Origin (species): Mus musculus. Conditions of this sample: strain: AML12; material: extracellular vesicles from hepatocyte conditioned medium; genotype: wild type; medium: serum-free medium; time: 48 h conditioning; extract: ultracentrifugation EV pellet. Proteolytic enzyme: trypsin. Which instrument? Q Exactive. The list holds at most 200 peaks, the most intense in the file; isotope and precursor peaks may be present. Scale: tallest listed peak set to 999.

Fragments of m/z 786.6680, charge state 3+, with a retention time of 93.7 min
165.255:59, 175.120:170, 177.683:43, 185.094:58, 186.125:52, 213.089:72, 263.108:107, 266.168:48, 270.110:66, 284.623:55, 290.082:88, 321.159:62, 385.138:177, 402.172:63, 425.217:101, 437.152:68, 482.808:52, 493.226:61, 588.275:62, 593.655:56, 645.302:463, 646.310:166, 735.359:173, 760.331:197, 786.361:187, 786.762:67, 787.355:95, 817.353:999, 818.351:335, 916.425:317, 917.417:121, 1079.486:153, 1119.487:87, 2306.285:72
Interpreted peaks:
175.120 → y1
425.217 → y3
588.275 → y4
645.302 → y5
760.331 → y6
817.353 → y7
916.425 → y8
1079.486 → y9
186.125 → b2
493.226 → b4
735.359 → b6
1119.487 → b10
321.159 → y2-17
185.094 → int PD-28
213.089 → int PD
270.110 → int GPD
290.082 → int C(cam)E
385.138 → int GPDD
437.152 → int FC(cam)E
646.310 → y5 13C
818.351 → y7 13C
Best hit: GKFC(cam)EIGPDDC(cam)YVGDGYSYR [confident, 99%]
Modifications: carbamidomethylation on C4 and carbamidomethylation on C11
Molecular formula: C102H144N26O35S2
Theoretical neutral mass: 2356.9729 Da
Intensity explained: 79%
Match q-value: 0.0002
Taxon: Mus musculus
Neutral mass: 2356.982 Da